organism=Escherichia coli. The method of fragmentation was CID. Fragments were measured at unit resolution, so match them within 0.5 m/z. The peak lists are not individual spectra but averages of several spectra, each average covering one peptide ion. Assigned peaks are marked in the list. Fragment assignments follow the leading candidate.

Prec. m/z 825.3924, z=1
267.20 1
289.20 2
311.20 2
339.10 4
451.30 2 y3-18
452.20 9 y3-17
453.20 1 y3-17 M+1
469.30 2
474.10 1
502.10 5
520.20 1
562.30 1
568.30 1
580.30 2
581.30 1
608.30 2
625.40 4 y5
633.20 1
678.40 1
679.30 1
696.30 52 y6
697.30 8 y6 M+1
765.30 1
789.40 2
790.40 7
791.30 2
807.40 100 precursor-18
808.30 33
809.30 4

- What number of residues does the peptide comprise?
  Peptide length = 7 residues.

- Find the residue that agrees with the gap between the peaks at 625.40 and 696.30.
  The interval measures 70.90 and matches alanine (A), residue mass 71.04.

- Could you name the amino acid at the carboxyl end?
  Residue: arginine (R).

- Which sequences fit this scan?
  EAGVYMR (confidence 0.99)

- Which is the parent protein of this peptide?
  Large ribosomal subunit protein uL10 (rplJ, P0A7J3), residues 47 to 53.